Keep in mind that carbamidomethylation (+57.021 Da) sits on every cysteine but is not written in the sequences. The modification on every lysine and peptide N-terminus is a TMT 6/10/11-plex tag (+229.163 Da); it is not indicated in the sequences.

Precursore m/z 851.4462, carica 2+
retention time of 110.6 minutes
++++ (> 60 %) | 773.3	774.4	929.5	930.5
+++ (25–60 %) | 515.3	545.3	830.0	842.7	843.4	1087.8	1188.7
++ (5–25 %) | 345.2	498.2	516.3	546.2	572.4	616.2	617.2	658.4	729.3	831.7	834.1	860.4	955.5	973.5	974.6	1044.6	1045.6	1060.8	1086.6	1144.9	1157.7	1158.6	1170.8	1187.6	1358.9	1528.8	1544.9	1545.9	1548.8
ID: DAELDSLLTPNER (99%)
Mods: only the fixed ones
Chemical formula: C69[13C]4H121N18[15N]O27
Monoisotopic mass: 1700.8784 Da
Precursor error: -0.3 ppm
Cleavages seen: 8 of 12
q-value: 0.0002
Source protein: G domain-containing protein (PAPYR_382, A0ABQ8UYD6)
Organism: Paratrimastix pyriformis
Order not fixed by the main ion series: A2-E3, P10-R13
Fragment annotation:
y4 515.3
y5 +T 616.2
y6 +L 729.3
y8 +SL 929.5
y9 +D 1044.6
y10 +L 1157.7
b1 +D 345.2
b3 +AE 545.3
b4 +L 658.4
b5 +D 773.3
b6 +S 860.4
b7 +L 973.5
b8 +L 1086.6
b9 +T 1187.6
y4-17 498.2
b7-18 955.5
precursor-18(2+) 842.7
precursor-17(2+) 843.4
y4+i 516.3
b3+i 546.2
y5+i 617.2
b5+i 774.4

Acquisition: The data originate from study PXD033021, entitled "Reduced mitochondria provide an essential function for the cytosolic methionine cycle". Species: Paratrimastix pyriformis. Sample details: material: cells; tmt channels: differential centrifugation subcellular fractions (LOPIT). enzyme=trypsin. For these measurements the instrument was Orbitrap Fusion and fragmentation was done by CID. MS2 resolution: low (0.5 m/z tolerance).